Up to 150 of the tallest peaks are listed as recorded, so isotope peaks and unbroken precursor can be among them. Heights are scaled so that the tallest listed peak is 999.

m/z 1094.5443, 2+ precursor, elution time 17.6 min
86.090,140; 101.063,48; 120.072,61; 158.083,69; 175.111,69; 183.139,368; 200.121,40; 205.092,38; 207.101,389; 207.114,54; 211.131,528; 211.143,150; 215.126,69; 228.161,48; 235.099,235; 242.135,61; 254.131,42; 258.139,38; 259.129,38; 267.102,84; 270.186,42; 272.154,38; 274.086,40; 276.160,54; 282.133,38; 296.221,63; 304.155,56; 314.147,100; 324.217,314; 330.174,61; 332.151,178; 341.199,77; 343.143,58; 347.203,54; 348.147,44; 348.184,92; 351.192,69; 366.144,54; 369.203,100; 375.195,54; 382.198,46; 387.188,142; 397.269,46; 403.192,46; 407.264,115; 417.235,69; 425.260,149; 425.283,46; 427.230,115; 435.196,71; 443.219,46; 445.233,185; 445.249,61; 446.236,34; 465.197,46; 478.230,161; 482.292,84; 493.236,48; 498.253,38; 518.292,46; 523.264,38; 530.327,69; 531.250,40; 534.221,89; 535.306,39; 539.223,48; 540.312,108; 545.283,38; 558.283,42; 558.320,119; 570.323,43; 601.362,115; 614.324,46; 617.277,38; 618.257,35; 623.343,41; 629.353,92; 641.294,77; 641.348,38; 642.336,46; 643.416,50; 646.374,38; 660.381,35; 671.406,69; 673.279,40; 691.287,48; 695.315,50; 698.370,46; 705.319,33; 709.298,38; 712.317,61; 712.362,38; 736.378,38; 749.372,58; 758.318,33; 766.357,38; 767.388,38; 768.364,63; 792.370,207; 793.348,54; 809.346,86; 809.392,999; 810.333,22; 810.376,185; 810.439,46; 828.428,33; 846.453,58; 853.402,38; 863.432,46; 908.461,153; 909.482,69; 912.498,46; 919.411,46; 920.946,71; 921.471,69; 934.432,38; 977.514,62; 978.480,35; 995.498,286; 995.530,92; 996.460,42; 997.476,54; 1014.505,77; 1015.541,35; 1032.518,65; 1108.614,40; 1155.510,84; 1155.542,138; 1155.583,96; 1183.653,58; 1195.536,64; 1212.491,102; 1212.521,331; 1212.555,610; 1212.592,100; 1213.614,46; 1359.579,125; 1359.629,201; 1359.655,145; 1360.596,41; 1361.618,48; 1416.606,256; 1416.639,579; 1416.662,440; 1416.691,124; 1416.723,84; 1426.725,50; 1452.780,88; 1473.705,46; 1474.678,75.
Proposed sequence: SFIPLITGFGC(cam)SVPAYMATR
Confidence: firm, 99%
Other possibilities: n/a
Mods: carbamidomethylation on C11
Formula: C100H154N24O27S2
Precursor error: -5.3 ppm
Backbone bonds with an ion: 13 of 19
Source protein: Fe(2+) transporter FeoB (feoB, O25396)
Location: 330-349
Stretches of unproven order: S1-F2, P14-M17, A18-R20
Ion assignments: 347.203 [y3 +ATR], 809.392 [y7], 908.461 [y8 +V], 995.498 [y9 +S], 1155.542 [y10 +C(cam)], 1212.555 [y11 +G], 1359.629 [y12 +F], 1416.639 [y13 +G], 920.946 [y17^2], 977.514 [y18^2 +I], 445.249 [b4], 558.320 [b5 +L], 671.406 [b6 +I], 330.174 [y3-17], 695.315 [y6-17], 792.370 [y7-17], 978.480 [y9-17], 1195.536 [y11-17], 863.432 [y16-18^2], 427.230 [b4-18], 540.312 [b5-18], 1015.541 [b10-18], 207.114 [a2], 643.416 [a6]

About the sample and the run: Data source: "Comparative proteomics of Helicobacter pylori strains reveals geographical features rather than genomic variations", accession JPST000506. The study profiles the whole proteomes of 7 Helicobacter pylori strains by LC-MS/MS. It searches the data against a non-redundant tryptic peptide database built from 52 sequenced H. pylori genomes, so that strains without a sequenced genome can also be analysed. Strains are clustered by proteome profile and compared with genome-based clustering, and phosphorylation sites are identified. Recorded for this sample: organism: Helicobacter pylori. The protease here was trypsin.